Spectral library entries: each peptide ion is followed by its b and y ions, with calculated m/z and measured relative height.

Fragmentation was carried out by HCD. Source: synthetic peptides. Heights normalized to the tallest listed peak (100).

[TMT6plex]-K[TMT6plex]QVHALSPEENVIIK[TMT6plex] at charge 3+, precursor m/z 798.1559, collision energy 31
358.247   5 [b2²⁺]
376.276   73 [y1]
407.781   10 [b3²⁺]
408.281   7 [y5²⁺]
476.311   74 [b4²⁺]
489.360   46 [y2]
511.829   100 [b5²⁺]
568.371   81 [b6²⁺]
585.850   11 [y8²⁺]
602.444   56 [y3]
611.887   93 [b7²⁺]
701.512   8 [y4]
715.487   5 [b2]
724.935   17 [b9²⁺]
789.456   46 [b10²⁺]
789.956   22 [y12²⁺]
814.555   7 [b3]
815.555   21 [y5]
846.478   39 [b11²⁺]
896.012   29 [b12²⁺]
944.598   10 [y6]
951.614   7 [b4]
952.554   12 [b13²⁺]
1009.096   8 [b14²⁺]
1022.651   6 [b5]
1135.735   7 [b6]
1170.693   33 [y8]
1222.767   7 [b7]
1257.725   20 [y9]
1370.809   6 [y10]

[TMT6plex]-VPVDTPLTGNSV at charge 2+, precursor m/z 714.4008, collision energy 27
205.118   17 [y2]
319.161   8 [y3]
329.239   44 [b1]
376.183   5 [y4]
477.230   31 [y5]
525.360   11 [b3]
640.387   31 [b4]
687.367   30 [y7]
741.434   100 [b5]
788.415   2 [y8]
838.487   2 [b6]
951.571   77 [b7]
1052.619   39 [b8]
1099.563   5 [y11]
1109.640   21 [b9]
1223.683   9 [b10]

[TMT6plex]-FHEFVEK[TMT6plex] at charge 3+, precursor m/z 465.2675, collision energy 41
257.652   56 [b2²⁺]
322.174   47 [b3²⁺]
376.276   52 [y1]
377.239   90 [b1]
395.708   6 [b4²⁺]
505.318   80 [y2]
514.298   100 [b2]
604.387   34 [y3]
643.340   40 [b3]
751.455   8 [y4]
790.409   4 [b4]
880.498   1 [y5]

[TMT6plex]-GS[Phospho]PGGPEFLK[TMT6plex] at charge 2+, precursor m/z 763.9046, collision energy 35
287.192   30 [b1]
376.276   62 [y1]
454.190   44 [b2]
489.360   26 [y2]
537.313   6 [y8²⁺]
608.264   8 [b4]
636.428   31 [y3]
665.286   11 [b5]
862.524   25 [y5]
891.381   4 [b7]
919.545   26 [y6]
976.567   9 [y7]
1038.449   2 [b8]
1073.619   100 [y8]
1151.534   3 [b9]

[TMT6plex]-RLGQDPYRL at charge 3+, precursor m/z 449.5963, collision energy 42
132.102   2 [y1]
193.639   9 [b1²⁺]
250.181   1 [b2²⁺]
274.663   4 [y4²⁺]
278.692   5 [b3²⁺]
288.203   6 [y2]
342.721   14 [b4²⁺]
386.271   2 [b1]
400.235   100 [b5²⁺]
448.761   11 [b6²⁺]
451.266   9 [y3]
530.293   3 [b7²⁺]
548.319   40 [y4]
556.377   13 [b3]
663.346   1 [y5]
684.435   2 [b4]
799.462   2 [b5]
848.426   2 [y7]

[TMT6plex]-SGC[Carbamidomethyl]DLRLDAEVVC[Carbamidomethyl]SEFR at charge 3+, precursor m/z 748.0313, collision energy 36
175.119   21 [y1]
317.202   6 [b1]
322.187   34 [y2]
374.224   1 [b2]
451.230   1 [y3]
459.737   8 [b6²⁺]
516.279   1 [b7²⁺]
534.254   5 [b3]
538.262   3 [y4]
573.792   27 [b8²⁺]
609.311   2 [b9²⁺]
649.281   92 [b4]
673.832   15 [b10²⁺]
740.864   2 [y12²⁺]
762.365   5 [b5]
772.901   10 [b12²⁺]
797.406   100 [y13²⁺]
852.916   5 [b13²⁺]
896.429   16 [y7]
960.953   11 [b15²⁺]
963.446   2 [y16²⁺]
1025.472   8 [y8]
1034.487   3 [b16²⁺]
1096.509   32 [y9]
1211.536   8 [y10]
1324.620   10 [y11]

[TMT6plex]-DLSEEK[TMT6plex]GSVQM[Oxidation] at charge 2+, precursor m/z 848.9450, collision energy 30
294.112   7 [y2]
345.197   57 [b1]
458.281   21 [b2]
545.313   7 [b3]
580.832   21 [b6²⁺]
609.343   14 [b7²⁺]
652.859   50 [b8²⁺]
674.356   14 [b4]
702.393   57 [b9²⁺]
766.422   100 [b10²⁺]
803.398   21 [b5]

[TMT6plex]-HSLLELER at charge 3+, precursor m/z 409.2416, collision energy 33
175.119   43 [y1]
184.118   17 [b1²⁺]
209.126   1 [y3²⁺]
227.634   37 [b2²⁺]
284.176   13 [b3²⁺]
304.162   15 [y2]
330.190   2 [y5²⁺]
340.718   3 [b4²⁺]
367.229   55 [b1]
405.240   2 [b5²⁺]
417.246   59 [y3]
454.261   100 [b2]
546.288   86 [y4]
567.345   43 [b3]
659.372   58 [y5]
680.429   5 [b4]
772.456   3 [y6]
809.472   2 [b5]
859.488   1 [y7]

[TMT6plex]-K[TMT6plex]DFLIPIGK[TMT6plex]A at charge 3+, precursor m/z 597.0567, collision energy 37
294.218   2 [b1²⁺]
351.731   76 [b2²⁺]
357.739   17 [y5²⁺]
414.281   1 [y6²⁺]
425.265   63 [b3²⁺]
447.313   5 [y2]
481.807   100 [b4²⁺]
504.334   43 [y3]
538.349   41 [b5²⁺]
586.876   3 [b6²⁺]
617.418   15 [y4]
643.418   4 [b7²⁺]
702.455   5 [b2]
714.471   72 [y5]
827.555   5 [y6]
849.523   6 [b3]
962.608   11 [b4]
1075.692   6 [b5]
1087.708   2 [y8]

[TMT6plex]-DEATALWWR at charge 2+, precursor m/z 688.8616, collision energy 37
175.119   64 [y1]
345.197   29 [b1]
361.198   13 [y2]
474.240   24 [b2]
545.277   16 [b3]
547.278   9 [y3]
646.325   36 [b4]
660.362   5 [y4]
717.362   98 [b5]
731.399   9 [y5]
830.446   100 [b6]
832.446   9 [y6]
903.484   25 [y7]
1016.525   20 [b7]
1032.526   40 [y8]

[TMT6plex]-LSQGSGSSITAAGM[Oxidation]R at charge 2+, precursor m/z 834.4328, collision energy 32
175.119   44 [y1]
343.254   100 [b1]
379.176   5 [y3]
430.286   38 [b2]
450.213   8 [y4]
521.250   5 [y5]
558.345   38 [b3]
615.366   18 [b4]
622.298   9 [y6]
702.398   18 [b5]
759.420   11 [b6]
822.414   5 [y8]
846.452   15 [b7]
909.446   4 [y9]
933.484   24 [b8]
966.467   6 [y10]
1053.499   4 [y11]
1110.521   20 [y12]
1147.616   30 [b10]
1218.653   23 [b11]
1238.579   10 [y13]
1289.690   31 [b12]
1325.611   40 [y14]
1346.711   15 [b13]
1493.747   7 [b14]

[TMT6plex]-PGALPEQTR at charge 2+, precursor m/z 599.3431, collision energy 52
175.119   51 [y1]
276.167   11 [y2]
384.244   48 [b2]
404.225   19 [y3]
455.282   100 [b3]
533.268   2 [y4]
568.366   38 [b4]
630.321   15 [y5]
743.405   2 [y6]
794.461   3 [b6]
814.442   2 [y7]
871.463   2 [y8]

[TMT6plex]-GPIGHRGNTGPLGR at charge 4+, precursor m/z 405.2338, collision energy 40
175.119   28 [y1]
221.642   8 [y4²⁺]
232.140   20 [y2]
250.153   1 [y5²⁺]
283.175   2 [b6³⁺]
287.192   100 [b1]
302.182   1 [b7³⁺]
340.196   4 [b8³⁺]
345.224   31 [y3]
384.244   9 [b2]
424.259   5 [b6²⁺]
442.277   25 [y4]
452.769   3 [b7²⁺]
464.260   2 [y9²⁺]
497.328   6 [b3]
499.299   9 [y5]
509.791   16 [b8²⁺]
532.789   1 [y10²⁺]
554.350   13 [b4]
560.315   2 [b9²⁺]
561.300   5 [y11²⁺]
588.825   3 [b10²⁺]
691.409   4 [b5]
771.411   4 [y8]

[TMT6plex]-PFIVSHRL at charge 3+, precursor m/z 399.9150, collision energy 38
132.102   2 [y1]
213.135   11 [y3²⁺]
256.651   5 [y4²⁺]
288.203   18 [y2]
425.262   21 [y3]
512.294   100 [y4]
533.822   1 [b7²⁺]
587.375   66 [b3]
611.362   34 [y5]
686.444   2 [b4]